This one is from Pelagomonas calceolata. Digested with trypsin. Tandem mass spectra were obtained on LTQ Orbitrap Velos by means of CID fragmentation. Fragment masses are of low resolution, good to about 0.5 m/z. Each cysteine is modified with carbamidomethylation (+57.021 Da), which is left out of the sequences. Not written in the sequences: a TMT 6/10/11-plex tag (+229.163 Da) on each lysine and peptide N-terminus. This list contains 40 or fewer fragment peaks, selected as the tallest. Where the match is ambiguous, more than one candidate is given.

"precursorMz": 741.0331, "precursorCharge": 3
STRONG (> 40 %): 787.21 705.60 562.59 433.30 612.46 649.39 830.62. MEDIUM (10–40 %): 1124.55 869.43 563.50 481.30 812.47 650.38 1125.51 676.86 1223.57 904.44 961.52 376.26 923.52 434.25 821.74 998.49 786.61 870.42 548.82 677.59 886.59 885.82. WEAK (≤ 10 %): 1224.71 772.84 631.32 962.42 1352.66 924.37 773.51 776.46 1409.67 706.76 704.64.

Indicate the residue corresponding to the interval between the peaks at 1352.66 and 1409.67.
A residue mass of 57.02, that of glycine (G), matches the observed gap of 57.01.

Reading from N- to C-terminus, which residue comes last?
Lysine, K.

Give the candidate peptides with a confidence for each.
GTAMDAQGYVEGYSEGK (0.99)

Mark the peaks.
376.26 y1 | 433.30 y2 | 434.25 y2 13C | 481.30 b8^2+ | 562.59 b9^2+ or y3 | 612.46 b10^2+ | 649.39 y4 | 650.38 y4 13C | 676.86 b11^2+ | 705.60 b12^2+ | 776.46 b6 | 787.21 b13^2+ | 812.47 y5 | 830.62 b14^2+ | 869.43 y6 | 870.42 y6 13C | 885.82 b15-18^2+ | 904.44 b7 | 923.52 b16^2+ | 961.52 b8 | 962.42 b8 13C | 998.49 y7 | 1124.55 b9 | 1125.51 b9 13C | 1223.57 b10 | 1224.71 b10 13C | 1352.66 b11 | 1409.67 b12

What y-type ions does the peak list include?
y1, y2, y4, y5, y6 and y7.

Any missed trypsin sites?
There are none.